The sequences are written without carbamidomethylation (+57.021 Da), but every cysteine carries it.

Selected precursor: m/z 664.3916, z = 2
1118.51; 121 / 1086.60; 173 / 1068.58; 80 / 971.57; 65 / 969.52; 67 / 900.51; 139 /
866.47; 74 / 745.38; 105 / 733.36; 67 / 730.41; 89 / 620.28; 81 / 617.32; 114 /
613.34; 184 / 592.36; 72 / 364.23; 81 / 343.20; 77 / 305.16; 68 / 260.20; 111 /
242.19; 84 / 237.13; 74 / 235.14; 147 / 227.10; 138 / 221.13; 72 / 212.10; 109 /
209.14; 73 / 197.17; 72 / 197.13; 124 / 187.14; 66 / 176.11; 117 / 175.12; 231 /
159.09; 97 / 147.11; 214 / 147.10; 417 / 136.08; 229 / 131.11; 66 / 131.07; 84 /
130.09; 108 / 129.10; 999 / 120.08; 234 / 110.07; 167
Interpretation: KLWGIINQDLK
Confidence: confident
Calculated monoisotopic mass: 1326.7660 Da
Cleavages seen: 6 of 10
Protein match: ALA-interacting subunit (CHLRE_06g278300v5, A0A2K3DPF9)
Residues: 268-278
Measured neutral mass: 1326.769 Da
Stretches of unproven order: K1-L2, G4-I5, N7-D9
Marked peaks: 129.10: y(1)-H2O, 147.11: y(1), 1086.60: y(9), 900.51: y(8), 617.32: y(5), 260.20: y(2), 130.09: y(1)-NH3, 159.09: W immonium, 730.41: y(6), 242.19: b(2), 1068.58: b(9)

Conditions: The specimen is from Chlamydomonas reinhardtii. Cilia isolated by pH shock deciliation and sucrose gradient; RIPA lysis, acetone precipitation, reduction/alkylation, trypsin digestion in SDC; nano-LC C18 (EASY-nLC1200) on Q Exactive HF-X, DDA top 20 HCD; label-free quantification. The sample: strain: 21gr (CC-1690, mt+); genotype: wild type; material: cilia. Protease for the digest: trypsin. Fragmentation was carried out by HCD.